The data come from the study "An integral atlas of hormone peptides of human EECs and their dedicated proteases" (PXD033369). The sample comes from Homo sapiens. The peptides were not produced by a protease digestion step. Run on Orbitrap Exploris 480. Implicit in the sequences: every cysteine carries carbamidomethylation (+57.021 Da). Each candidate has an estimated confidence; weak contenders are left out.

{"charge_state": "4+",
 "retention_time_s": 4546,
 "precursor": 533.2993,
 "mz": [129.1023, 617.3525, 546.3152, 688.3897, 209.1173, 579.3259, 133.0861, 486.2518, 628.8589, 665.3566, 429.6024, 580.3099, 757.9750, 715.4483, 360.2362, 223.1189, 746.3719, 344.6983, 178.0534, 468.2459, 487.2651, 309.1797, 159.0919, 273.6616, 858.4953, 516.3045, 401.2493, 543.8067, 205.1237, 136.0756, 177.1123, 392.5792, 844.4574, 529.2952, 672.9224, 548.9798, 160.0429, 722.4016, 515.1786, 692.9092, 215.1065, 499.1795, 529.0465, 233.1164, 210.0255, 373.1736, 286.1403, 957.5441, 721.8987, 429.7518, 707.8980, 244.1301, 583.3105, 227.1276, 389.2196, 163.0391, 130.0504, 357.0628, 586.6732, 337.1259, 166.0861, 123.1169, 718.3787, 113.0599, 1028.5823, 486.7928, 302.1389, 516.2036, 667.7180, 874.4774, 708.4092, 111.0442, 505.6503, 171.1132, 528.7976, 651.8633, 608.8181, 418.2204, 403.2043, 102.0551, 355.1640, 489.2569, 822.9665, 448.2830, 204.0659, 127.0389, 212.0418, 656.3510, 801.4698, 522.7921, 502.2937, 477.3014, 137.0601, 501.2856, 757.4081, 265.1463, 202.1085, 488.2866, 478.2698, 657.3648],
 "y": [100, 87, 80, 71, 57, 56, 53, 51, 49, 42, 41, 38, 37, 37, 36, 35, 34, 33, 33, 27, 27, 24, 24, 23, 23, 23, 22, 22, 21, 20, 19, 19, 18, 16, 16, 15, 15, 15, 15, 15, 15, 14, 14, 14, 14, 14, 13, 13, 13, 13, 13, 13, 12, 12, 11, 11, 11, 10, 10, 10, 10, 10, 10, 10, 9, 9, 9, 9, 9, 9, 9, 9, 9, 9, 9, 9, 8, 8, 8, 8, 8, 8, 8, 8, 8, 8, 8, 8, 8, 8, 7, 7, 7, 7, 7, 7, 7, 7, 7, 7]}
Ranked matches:
- (+42.01)-SDKLPYKVADIGLAAWGRK (99%)
Molecular formula: C98H156N26O27
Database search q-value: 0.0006
Taxon: Homo sapiens
Neutral mass: 2129.168 Da
Residues whose order the peaks leave open: D2-K3, G17-K19
Assignments: y3 = 360.2362; y4 = 546.3152; y4++ = 273.6616; y5 = 617.3525; y5++ = 309.1797; y6 = 688.3897; y6++ = 344.6983; y7 = 801.4698; y8 = 858.4953; y8++ = 429.7518; y10++ = 543.8067; y11++ = 579.3259; y12++ = 628.8589; y13++ = 692.9092; y15++ = 822.9665; y15+++ = 548.9798; y16+++ = 586.6732; y18+++ = 667.7180; b1 = 130.0504; b3 = 373.1736; b4 = 486.2518; b5 = 583.3105; b6 = 746.3719; b9++ = 522.7921; b10++ = 580.3099; b12++ = 665.3566; b13++ = 721.8987; y1-H2O = 129.1023; y4-NH3++ = 265.1463; b3-H2O = 355.1640; b4-H2O = 468.2459; b8-H2O++ = 478.2698; b12-H2O++ = 656.3510; a1 = 102.0551; a6 = 718.3787; prec-H2O++++ = 528.7976; prec-NH3++++ = 529.0465; internal VA = 171.1132; internal DK = 244.1301; internal VAD = 286.1403; internal PYK = 389.2196; internal PYKV = 488.2866; Y immonium = 136.0756; W immonium = 159.0919; prec-NH3++++ M+1 = 529.2952; b13++ M+1 = 722.4016